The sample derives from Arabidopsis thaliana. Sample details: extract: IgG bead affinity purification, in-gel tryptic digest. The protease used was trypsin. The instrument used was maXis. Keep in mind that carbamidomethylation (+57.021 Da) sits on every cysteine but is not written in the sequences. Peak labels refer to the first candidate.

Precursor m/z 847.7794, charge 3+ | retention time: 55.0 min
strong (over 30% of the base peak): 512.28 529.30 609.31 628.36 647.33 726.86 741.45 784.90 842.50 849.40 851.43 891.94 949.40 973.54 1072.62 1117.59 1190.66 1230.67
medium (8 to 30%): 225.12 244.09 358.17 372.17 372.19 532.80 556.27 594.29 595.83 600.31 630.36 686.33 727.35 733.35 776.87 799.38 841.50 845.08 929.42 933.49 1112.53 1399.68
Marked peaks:
529.30,y_5
628.36,y_6
741.45,y_7
842.50,y_8
973.54,y_9
1072.62,y_10
1230.67,y_12
556.27,b_11^2+
784.90,b_16^2+
512.28,y_5-NH3
647.33,b_13-H2O^2+
726.86,b_15-NH3^2+
891.94,b_18-H2O^2+
Potential peptides: {"GVMMTHGNVLATVSAVMTIVPDLGK": "very likely, 90%"}
Modified residues: none
Molecular formula: C110H189N29O33S3
Matched intensity: 45%
Precursor neutral mass: 2540.316 Da